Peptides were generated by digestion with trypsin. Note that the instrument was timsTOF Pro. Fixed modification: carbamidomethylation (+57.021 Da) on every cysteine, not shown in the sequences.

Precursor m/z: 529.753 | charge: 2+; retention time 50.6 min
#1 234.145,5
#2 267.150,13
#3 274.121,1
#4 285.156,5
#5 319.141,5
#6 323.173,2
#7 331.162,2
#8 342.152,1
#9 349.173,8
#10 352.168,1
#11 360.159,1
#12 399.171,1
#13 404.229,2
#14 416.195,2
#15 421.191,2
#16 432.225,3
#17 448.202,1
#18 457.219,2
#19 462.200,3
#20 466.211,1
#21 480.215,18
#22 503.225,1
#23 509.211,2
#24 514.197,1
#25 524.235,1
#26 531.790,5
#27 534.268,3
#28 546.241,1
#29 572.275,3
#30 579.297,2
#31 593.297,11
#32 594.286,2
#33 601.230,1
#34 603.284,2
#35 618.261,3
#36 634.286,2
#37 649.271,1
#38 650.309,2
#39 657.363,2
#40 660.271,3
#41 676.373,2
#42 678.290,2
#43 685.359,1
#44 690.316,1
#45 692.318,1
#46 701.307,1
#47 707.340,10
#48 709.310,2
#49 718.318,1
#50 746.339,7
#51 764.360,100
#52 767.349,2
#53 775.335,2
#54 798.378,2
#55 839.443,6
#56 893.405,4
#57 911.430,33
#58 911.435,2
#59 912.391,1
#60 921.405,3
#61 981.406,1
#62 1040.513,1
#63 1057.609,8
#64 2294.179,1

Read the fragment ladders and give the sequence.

The neutral mass calculated from the precursor m/z 529.753 and charge 2+ is 1057.491 Da.

Reading from the C-terminal end, the y series starts at water plus a proton (19.018):
y2 234.145: +215.127 = perhaps K + S (order unknown)
y3 349.173: +115.028 = D
y4 480.215: +131.042 = M
y5 593.297: +113.082 = L/I
y6 707.340: +114.043 = N
y7 764.360: +57.020 = G
y8 911.430: +147.070 = F
Between the last y ion and the whole peptide (MH+): 147.07 = F

The b series is read from the N-terminus and starts from a proton (1.007):
b ion 352.168: +351.161 = a gap of unknown composition
b ion 466.211: +114.043 = N
b ion 579.297: +113.086 = L/I
b ion 912.391: +333.094 = a gap of unknown composition
From the last b ion to the whole peptide (MH+ - H2O): 128.10 = K

Between the cleavages of b 912.391 and y 234.145, by the precursor mass: 87.03 = S

With a calculated mass of 1057.490 Da, FFGNLMDSK is the matched peptide. These steps cannot tell L from I.

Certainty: very high
Peak assignments:
m/z 234.145: y2
m/z 267.150: a2
m/z 285.156: int(GNL)
m/z 319.141: int(FGN)
m/z 331.162: y3-H2O
m/z 349.173: y3
m/z 352.168: b3
m/z 360.159: int(LMD)
m/z 416.195: int(GNLM)
m/z 432.225: int(FGNL)
m/z 448.202: b4-H2O
m/z 462.200: y4-H2O
m/z 466.211: b4
m/z 480.215: y4
m/z 579.297: b5
m/z 593.297: y5
m/z 690.316: y6-NH3
m/z 692.318: b6-H2O
m/z 707.340: y6
m/z 764.360: y7
m/z 911.430: y8
m/z 912.391: b8